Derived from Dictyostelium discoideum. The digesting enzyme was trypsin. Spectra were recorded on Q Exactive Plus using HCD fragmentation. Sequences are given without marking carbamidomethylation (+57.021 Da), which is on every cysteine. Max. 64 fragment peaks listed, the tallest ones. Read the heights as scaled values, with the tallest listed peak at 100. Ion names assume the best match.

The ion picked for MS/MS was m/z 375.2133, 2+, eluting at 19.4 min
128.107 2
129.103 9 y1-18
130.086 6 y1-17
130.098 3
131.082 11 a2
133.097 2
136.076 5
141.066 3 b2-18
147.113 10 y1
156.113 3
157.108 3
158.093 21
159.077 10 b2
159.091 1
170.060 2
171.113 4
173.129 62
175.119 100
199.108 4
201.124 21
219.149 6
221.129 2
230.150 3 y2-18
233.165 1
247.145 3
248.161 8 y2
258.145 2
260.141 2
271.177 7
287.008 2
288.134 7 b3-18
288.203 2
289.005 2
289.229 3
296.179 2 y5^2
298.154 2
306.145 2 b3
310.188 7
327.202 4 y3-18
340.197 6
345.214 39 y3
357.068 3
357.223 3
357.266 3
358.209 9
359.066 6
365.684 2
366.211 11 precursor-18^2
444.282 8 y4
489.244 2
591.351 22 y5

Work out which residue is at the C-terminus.
K, that is, lysine.

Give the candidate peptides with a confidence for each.
* GTFVPTK: secure

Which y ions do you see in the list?
y1, y2, y3, y4 and y5.

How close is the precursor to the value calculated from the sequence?
Computed m/z 375.2132, giving +0.1 ppm error.

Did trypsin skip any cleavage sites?
It has none.

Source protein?
Luminal-binding protein 2 (bip2, Q8T869), residues 443 to 449.